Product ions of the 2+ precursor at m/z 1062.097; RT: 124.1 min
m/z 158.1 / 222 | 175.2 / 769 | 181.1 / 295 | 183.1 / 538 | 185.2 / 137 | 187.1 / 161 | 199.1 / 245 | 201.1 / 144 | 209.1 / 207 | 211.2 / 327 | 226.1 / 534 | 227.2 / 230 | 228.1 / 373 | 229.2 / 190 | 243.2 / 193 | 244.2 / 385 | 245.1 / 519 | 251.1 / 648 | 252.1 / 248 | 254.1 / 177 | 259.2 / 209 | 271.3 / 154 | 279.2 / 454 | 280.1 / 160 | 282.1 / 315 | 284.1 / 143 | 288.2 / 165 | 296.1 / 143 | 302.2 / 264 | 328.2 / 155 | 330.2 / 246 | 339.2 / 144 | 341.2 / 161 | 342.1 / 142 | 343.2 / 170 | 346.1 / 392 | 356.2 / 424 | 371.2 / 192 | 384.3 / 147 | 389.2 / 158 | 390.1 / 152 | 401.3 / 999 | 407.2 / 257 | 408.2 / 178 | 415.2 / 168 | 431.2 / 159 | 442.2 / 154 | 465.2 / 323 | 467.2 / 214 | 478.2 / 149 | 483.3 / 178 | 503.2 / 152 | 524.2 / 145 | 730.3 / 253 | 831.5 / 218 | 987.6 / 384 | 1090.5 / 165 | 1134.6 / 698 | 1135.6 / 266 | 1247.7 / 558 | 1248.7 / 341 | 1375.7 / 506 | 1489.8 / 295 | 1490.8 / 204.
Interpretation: AGVYDKNKLFGVTTLDIIR [high, 99%]
Mods: none; Monoisotopic mass: 2122.1786 Da; Matched intensity: 36%; From protein: Malate dehydrogenase (mdh, P61891); Position in protein: 135-153; Organism: Escherichia coli; Measured neutral mass: 2122.179 Da; Order not fixed by the main ion series: A1-V3, Y4-K6, G11-V12, T13-D16
Fragment ions:
y_1: 175.2
y_2: 288.2
y_3: 401.3
y_7: 831.5
y_9: 987.6
y_10: 1134.6
y_11: 1247.7
y_12: 1375.7
y_13: 1489.8
b_3: 228.1
y_1-NH3: 158.1
y_3-NH3: 384.3
a_5: 478.2
b_7-H2O or y_6: 730.3
y_10 isotope: 1135.6
y_11 isotope: 1248.7
y_13 isotope: 1490.8

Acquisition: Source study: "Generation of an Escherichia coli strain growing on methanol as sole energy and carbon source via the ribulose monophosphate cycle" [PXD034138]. The analysed material came from Escherichia coli. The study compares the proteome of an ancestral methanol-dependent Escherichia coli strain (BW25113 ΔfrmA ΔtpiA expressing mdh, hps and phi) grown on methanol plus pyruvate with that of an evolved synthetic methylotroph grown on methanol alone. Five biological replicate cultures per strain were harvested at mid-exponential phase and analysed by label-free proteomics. The protein sample was treated with trypsin for digestion. The experiment used Orbitrap Fusion Lumos as its mass spectrometer. Expect fragment mass errors of up to 0.5 m/z.